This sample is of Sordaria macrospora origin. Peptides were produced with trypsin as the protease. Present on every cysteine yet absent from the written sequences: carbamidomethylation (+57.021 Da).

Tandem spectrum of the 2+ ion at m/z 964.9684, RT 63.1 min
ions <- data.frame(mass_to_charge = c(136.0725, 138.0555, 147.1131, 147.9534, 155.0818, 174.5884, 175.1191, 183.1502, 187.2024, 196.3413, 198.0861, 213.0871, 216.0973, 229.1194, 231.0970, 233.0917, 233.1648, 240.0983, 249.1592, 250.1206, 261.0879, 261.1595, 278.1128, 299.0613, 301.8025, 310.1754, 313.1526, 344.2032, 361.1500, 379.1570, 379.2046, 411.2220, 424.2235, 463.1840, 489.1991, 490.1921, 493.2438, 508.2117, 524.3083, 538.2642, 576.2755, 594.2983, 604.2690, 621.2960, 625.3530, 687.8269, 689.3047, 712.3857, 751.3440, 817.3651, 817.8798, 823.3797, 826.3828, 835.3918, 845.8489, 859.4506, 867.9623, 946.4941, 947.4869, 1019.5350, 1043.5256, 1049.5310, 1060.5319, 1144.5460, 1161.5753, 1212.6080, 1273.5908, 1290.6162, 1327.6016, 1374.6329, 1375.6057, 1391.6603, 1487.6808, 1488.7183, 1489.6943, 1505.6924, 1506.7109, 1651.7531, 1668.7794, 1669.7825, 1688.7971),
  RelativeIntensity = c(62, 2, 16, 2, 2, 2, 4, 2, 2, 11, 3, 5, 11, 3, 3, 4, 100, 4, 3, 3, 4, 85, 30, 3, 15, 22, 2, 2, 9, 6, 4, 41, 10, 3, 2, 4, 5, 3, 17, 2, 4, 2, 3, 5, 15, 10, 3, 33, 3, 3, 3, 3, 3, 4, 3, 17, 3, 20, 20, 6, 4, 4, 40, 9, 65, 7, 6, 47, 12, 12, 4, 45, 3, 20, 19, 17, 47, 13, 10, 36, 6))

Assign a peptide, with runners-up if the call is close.
FLYNTETNSFSTLTYK
Certainty: 99%

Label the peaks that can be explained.
147.1131 is y1, 310.1754 is y2, 411.2220 is y3, 524.3083 is y4, 625.3530 is y5, 712.3857 is y6, 859.4506 is y7, 946.4941 is y8, 1060.5319 is y9, 1161.5753 is y10, 1290.6162 is y11, 1391.6603 is y12, 1505.6924 is y13, 1668.7794 is y14, 261.1595 is b2, 424.2235 is b3, 538.2642 is b4, 1144.5460 is y10-NH3, 1273.5908 is y11-NH3, 1374.6329 is y12-NH3, 687.8269 is y12-NH3++, 1487.6808 is y13-H2O, 1651.7531 is y14-NH3, 826.3828 is y14-NH3++, 621.2960 is b5-H2O, 751.3440 is b6-NH3, 233.1648 is a2, 198.0861 is int(NT-H2O), 213.0871 is int(TE-H2O), 216.0973 is int(NT), 231.0970 is int(TE), 278.1128 is int(YN), 361.1500 is int(YNT-H2O), 379.1570 is int(YNT)

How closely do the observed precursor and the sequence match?
Taking 964.9675 as the calculated m/z, the error equals +1.0 ppm.

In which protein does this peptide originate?
Uncharacterized protein (SMACR_08401, A0A8S8ZA57), residues 135 to 150.

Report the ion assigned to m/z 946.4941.
The ion at m/z 946.4941 is y8, corresponding to the last 8 residues (SFSTLTYK), charge 1+.

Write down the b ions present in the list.
b2, b3 and b4.